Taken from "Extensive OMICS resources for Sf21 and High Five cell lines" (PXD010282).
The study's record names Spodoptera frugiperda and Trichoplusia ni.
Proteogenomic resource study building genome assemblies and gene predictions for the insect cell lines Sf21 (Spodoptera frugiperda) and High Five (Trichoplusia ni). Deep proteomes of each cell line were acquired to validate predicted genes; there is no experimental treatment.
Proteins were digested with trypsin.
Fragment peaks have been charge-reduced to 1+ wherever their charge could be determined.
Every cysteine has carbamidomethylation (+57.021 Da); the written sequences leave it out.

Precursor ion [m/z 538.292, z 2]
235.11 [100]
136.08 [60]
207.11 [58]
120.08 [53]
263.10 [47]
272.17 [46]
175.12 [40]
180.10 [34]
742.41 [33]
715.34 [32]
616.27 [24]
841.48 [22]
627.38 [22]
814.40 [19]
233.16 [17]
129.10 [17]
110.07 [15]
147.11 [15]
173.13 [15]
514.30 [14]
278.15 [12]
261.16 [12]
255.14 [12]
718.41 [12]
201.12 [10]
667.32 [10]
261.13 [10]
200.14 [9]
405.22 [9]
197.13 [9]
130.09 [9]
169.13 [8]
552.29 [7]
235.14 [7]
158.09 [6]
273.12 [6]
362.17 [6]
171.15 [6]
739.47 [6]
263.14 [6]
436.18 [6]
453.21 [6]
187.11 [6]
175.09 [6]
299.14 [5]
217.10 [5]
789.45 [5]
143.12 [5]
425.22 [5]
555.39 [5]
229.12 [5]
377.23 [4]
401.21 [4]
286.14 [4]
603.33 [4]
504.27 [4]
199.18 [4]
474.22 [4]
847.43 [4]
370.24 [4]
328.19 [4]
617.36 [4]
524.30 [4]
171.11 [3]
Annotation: 235.11 b2 | 136.08 imm Y | 207.11 a2 | 272.17 y2 | 175.12 y1 | 742.41 y6 | 841.48 y7 | 627.38 y5 | 514.30 y4 | 255.14 y2-NH3 | 201.12 internal-DI-CO | 158.09 y1-NH3 | 263.14 internal-YV | 217.10 b2-H2O | 229.12 internal-DI | 401.21 y3 | 328.19 internal-VDI
Potential peptides:
  AYVDILEPR (prob. 99%)
Mods: none
Molecular formula: C49H78N12O15
Calculated mass: 1074.5710 Da